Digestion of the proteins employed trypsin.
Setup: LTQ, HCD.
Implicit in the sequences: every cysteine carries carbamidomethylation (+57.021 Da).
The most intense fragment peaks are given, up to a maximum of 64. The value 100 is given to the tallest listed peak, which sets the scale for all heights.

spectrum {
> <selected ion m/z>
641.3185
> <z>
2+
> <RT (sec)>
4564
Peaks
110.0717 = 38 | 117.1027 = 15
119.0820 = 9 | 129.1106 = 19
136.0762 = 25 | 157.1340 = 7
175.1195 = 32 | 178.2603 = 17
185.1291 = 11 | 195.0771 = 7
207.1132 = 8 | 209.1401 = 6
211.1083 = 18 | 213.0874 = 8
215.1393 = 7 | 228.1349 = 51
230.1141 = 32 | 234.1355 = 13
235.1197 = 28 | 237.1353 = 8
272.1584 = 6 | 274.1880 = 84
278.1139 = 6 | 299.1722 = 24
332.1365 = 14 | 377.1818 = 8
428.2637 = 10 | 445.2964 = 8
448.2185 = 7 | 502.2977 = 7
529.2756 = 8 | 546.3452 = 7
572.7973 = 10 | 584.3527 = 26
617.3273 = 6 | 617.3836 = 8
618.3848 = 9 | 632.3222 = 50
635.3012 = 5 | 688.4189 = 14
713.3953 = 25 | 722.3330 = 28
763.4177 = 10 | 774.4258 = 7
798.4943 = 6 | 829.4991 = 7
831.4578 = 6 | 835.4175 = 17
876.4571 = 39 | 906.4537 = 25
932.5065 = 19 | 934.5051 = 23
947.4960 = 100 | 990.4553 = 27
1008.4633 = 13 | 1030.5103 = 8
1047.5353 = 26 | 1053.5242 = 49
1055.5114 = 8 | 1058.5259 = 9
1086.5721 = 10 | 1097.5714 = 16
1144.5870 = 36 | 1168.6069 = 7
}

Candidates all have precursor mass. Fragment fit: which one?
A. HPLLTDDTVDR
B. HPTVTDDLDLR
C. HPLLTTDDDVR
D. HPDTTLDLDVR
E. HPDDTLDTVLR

It's D: HPDTTLDLDVR.

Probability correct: 90%
Annotation:
* 110.0717 = immonium H
* 175.1195 = y1
* 235.1197 = b2
* 274.1880 = y2
* 332.1365 = b3-H2O
* 502.2977 = y4
* 572.7973 = y10^2+
* 617.3273 = y5
* 632.3222 = prec-H2O^2+
* 831.4578 = y7
* 932.5065 = y8
* 990.4553 = b9-H2O
* 1008.4633 = b9
* 1030.5103 = y9-NH3
* 1047.5353 = y9
* 1144.5870 = y10